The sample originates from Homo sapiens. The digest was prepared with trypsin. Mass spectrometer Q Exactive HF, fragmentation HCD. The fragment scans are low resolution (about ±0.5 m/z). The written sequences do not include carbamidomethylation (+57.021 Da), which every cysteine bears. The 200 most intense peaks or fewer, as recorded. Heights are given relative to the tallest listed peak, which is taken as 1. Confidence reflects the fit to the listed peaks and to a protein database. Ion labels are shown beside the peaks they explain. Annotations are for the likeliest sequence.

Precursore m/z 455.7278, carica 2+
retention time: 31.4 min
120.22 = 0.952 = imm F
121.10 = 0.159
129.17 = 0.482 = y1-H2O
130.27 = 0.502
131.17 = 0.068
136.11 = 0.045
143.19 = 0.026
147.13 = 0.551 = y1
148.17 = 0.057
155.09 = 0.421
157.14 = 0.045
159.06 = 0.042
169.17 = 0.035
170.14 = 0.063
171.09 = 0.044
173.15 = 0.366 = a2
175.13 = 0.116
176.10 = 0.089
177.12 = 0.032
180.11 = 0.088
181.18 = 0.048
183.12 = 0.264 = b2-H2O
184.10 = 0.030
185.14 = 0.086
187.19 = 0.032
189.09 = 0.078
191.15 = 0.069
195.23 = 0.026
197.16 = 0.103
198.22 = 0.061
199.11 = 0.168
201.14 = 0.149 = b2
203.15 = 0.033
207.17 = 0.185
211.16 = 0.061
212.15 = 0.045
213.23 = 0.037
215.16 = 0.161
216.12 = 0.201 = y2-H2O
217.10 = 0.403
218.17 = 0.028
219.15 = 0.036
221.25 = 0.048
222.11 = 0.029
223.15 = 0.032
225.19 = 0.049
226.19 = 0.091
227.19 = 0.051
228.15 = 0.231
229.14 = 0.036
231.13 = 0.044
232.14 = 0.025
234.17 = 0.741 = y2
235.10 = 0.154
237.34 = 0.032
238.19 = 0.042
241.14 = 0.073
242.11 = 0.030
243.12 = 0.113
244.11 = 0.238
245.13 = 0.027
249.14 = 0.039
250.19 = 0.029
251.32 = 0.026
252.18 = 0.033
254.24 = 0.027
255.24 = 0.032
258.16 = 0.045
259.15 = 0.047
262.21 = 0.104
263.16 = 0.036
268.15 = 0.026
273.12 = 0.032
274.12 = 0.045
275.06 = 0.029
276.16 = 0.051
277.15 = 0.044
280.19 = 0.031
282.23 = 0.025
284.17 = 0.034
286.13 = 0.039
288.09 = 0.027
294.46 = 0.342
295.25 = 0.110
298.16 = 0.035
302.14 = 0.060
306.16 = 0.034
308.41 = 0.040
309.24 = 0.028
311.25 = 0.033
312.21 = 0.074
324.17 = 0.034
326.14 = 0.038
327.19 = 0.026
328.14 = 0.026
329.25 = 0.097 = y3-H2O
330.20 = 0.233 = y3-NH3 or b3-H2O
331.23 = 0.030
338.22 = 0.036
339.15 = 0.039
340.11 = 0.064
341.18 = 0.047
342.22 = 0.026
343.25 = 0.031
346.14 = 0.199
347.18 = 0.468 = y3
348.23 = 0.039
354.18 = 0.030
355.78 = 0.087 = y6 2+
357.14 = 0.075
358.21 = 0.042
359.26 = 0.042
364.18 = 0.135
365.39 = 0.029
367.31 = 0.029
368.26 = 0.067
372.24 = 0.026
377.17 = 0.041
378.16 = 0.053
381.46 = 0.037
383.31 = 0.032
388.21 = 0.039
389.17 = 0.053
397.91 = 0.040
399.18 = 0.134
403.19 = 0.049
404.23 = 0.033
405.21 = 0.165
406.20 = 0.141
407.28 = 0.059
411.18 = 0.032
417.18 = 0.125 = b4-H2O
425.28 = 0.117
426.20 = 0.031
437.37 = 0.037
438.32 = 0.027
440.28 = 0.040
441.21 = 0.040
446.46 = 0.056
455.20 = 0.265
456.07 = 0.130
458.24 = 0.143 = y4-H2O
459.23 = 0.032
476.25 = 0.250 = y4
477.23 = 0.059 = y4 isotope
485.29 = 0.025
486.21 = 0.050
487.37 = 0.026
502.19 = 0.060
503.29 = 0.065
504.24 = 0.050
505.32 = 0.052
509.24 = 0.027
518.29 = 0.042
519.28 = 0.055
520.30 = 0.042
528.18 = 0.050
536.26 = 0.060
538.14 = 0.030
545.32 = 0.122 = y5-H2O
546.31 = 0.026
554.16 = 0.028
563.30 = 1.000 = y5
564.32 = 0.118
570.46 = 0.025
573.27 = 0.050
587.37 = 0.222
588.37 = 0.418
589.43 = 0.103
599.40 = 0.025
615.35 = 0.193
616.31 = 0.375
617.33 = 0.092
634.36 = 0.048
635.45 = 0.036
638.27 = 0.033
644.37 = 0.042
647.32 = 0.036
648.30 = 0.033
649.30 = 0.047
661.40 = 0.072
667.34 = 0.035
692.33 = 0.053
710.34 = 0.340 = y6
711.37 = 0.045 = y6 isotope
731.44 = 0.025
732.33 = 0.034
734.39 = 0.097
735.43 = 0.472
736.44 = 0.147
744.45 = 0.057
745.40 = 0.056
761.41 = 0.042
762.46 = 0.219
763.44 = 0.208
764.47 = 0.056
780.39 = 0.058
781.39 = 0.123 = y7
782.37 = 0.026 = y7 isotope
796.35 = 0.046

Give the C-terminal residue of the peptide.
It is lysine (K).

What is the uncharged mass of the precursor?
909.441 Da, which is the difference m/z − 1.00728 multiplied by 2.

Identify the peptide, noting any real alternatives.
EAFSELSK (99%)

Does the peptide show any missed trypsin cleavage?
Count: 0.